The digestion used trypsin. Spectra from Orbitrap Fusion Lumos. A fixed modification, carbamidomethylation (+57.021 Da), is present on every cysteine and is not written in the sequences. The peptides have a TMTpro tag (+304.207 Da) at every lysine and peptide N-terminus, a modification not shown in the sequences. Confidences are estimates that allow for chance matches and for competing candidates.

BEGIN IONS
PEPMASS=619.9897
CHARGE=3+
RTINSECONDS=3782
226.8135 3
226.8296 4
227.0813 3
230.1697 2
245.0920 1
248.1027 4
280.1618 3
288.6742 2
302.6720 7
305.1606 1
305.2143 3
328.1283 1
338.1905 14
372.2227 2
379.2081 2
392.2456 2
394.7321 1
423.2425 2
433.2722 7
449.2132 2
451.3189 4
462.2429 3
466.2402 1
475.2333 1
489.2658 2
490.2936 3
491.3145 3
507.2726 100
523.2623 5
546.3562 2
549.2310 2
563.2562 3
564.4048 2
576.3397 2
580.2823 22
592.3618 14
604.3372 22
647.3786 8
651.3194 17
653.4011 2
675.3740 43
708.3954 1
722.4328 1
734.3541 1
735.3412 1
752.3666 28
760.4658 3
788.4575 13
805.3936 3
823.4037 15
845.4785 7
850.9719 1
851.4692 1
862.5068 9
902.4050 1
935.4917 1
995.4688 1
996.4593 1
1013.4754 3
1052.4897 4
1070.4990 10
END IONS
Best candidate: QGNALGW[Trp->Kynurenin]ATAGGSGFR 0.90
PTMs: oxidation to kynurenine on W7 | Theoretical neutral mass: 1856.9454 Da | Backbone bonds with an ion: 13 of 15 | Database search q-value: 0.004
Fragment annotation: y3 at 379.2081, y4 at 466.2402, y5 at 523.2623, y6 at 580.2823, y7 at 651.3194, y8 at 752.3666, y9 at 823.4037, y10 at 1013.4754, y11 at 1070.4990, b1 at 433.2722, b2 at 490.2936, b3 at 604.3372, b4 at 675.3740, b5 at 788.4575, b6 at 845.4785, y2-NH3 at 305.1606, y4-NH3 at 449.2132, y6-NH3 at 563.2562, y8-H2O at 734.3541, y8-NH3 at 735.3412, y9-H2O at 805.3936, y10-H2O at 995.4688, y10-NH3 at 996.4593, y11-H2O at 1052.4897, a3 at 576.3397, a4 at 647.3786, a5 at 760.4658, GW[Trp->Kynurenin] internal at 248.1027, cleaved tag at 305.2143